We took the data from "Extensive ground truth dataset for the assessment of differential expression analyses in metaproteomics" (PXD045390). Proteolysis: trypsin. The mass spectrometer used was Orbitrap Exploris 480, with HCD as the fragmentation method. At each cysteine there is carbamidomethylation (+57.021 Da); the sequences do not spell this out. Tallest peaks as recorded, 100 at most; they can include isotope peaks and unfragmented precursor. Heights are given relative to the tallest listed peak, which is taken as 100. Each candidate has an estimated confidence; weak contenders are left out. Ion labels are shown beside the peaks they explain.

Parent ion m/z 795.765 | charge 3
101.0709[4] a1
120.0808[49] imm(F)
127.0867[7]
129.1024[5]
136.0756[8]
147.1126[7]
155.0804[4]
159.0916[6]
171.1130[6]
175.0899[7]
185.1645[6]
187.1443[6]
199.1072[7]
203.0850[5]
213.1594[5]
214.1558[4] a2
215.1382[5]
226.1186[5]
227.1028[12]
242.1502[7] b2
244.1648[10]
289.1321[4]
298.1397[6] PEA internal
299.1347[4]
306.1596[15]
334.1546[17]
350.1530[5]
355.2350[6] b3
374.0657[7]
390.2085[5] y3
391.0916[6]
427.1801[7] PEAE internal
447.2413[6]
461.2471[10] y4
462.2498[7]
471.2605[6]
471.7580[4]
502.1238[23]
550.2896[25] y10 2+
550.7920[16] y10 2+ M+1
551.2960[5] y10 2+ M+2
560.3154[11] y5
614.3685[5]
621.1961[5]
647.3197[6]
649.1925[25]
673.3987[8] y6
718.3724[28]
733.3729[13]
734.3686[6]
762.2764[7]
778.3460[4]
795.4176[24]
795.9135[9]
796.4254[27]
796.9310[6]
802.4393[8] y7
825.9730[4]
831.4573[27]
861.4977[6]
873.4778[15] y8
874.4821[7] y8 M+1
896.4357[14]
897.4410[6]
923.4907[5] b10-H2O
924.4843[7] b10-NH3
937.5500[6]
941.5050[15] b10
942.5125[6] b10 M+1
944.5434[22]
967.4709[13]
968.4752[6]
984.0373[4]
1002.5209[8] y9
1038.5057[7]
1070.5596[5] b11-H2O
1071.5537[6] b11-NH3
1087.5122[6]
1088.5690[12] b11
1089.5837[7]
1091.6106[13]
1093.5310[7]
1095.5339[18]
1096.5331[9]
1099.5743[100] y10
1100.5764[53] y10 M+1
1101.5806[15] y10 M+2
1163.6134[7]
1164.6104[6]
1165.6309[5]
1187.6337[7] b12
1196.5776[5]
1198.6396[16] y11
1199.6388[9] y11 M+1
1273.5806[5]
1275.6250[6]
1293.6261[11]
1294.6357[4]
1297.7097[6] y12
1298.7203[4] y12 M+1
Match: QLIVSTAGNGFVVPEAELVANTR - 99%
Modifications: none
Intensity explained: 44%
Bonds covered: 13 of 22
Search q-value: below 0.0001
Neutral mass: 2384.273 Da
Order not shown by the fragments: Q1-L2, V4-G10, N21-R23
Likely also present: WFIFNSPSNPTGAAYTQDELK/3 at m/z 796.05, with 147.1126 [y1], 334.1546 [b2], 447.2413 [b3], 733.3729 [y6], 896.4357 [y7], 967.4709 [y8], 1038.5057 [y9], 1095.5339 [y10], 1196.5776 [y11], 1293.6261 [y12]